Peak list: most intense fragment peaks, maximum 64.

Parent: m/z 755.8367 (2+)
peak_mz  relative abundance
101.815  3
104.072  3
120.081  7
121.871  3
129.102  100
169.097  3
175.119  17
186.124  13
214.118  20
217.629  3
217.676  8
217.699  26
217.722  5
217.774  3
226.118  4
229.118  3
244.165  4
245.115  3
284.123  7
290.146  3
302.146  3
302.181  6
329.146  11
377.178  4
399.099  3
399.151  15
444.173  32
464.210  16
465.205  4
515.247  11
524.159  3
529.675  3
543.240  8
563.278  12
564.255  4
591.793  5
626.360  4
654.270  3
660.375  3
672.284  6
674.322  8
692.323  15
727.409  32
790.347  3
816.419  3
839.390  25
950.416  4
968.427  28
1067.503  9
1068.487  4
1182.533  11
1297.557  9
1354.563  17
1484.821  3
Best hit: [Carbamidomethyl]-VGDDVEFEVSSDR
Reliability: fair
Runners-up: nothing close
What each peak is:
y1: 175.119
y2: 290.146
y3: 377.178
y4: 464.210
y5: 563.278
y6: 692.323
y7: 839.390
y8: 968.427
y9: 1067.503
y10: 1182.533
y11: 1297.557
b2: 214.118
b3: 329.146
b4: 444.173
b5: 543.240
b6: 672.284
y8-H2O: 950.416
b6-H2O: 654.270
a1: 129.102
a2: 186.124
a5: 515.247
internal-VE: 229.118
immonium F: 120.081

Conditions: Sample from Homo sapiens. The proteins had been digested by trypsin. Run on Q Exactive HF, fragmented with HCD.